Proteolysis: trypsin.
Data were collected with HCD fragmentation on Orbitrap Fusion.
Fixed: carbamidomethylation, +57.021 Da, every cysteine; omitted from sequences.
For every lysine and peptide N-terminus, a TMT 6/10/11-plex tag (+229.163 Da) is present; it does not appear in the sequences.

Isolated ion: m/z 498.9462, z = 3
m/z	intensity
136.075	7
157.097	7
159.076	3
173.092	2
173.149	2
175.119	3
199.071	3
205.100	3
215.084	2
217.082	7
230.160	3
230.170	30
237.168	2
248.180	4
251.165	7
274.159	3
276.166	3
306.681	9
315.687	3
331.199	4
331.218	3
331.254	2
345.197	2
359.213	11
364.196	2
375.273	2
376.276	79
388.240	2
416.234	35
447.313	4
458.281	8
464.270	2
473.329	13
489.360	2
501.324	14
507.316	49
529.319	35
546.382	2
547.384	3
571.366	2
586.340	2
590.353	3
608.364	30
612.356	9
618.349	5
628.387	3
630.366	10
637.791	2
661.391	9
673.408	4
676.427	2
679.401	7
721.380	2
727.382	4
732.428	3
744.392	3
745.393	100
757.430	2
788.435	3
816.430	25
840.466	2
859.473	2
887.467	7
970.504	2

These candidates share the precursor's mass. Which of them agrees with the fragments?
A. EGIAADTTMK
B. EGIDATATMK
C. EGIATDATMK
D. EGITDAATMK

The peptide is EGITDAATMK (D). b and y ions matched to peaks: 7 for A, 9 for B, 9 for C and 11 for D.

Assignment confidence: 0.99
Fragment matches: 376.276 [y1] | 507.316 [y2] | 608.364 [y3] | 679.401 [y4] | 359.213 [b1] | 416.234 [b2] | 529.319 [b3] | 630.366 [b4] | 745.393 [b5] | 816.430 [b6] | 887.467 [b7] | 590.353 [y3-H2O] | 661.391 [y4-H2O] | 331.199 [y4-H2O 2+] | 732.428 [y5-H2O] | 612.356 [b4-H2O] | 727.382 [b5-H2O] | 970.504 [b8-H2O] | 331.218 [a1] | 388.240 [a2] | 501.324 [a3] | 788.435 [a6] | 859.473 [a7] | 173.092 [internal AT] | 199.071 [internal TD-H2O] | 217.082 [internal TD] | 230.170 [cleaved tag]